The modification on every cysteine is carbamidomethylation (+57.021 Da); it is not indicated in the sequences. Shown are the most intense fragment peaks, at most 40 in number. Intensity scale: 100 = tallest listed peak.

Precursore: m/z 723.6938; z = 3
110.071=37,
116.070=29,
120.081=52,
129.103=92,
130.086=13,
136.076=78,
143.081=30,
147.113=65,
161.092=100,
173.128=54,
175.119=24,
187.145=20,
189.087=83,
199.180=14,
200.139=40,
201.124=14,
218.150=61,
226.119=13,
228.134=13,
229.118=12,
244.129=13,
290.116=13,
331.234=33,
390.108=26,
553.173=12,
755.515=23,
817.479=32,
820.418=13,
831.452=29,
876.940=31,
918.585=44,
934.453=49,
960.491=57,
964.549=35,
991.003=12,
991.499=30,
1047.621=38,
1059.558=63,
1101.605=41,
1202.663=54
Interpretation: TSIDNCYITHFTTNGIIAK (0.99)
Modified residues: only the fixed ones
Calculated mass: 2168.0572 Da
Intensity explained: 65%
Bond coverage: 10 of 18
Organism: Solanum lycopersicum
Order taken from the database: T1-S2, N5-I8, T12-I16
Peak annotations: Imm-H 110.071, Imm-F 120.081, y1-H2O 129.103, y1-NH3 130.086, Imm-Y 136.076, y1 147.113, a2 161.092, b2 189.087, y2-H2O 200.139, y2-NH3 201.124, y2 218.150, ID internal 229.118, y3 331.234, DNC internal 390.108, DNCY internal 553.173, y8 817.479, y15(2+) 876.940, y16(2+) 934.453, y9 964.549, y17(2+) 991.003, y10 1101.605, y11 1202.663

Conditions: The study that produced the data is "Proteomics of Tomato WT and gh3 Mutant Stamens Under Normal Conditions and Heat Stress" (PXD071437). Species of origin: Solanum lycopersicum. Recorded for this sample: strain: Micro-Tom; material: stamens from 10 mm floral buds. The proteins had been digested by trypsin. Acquired on Q Exactive.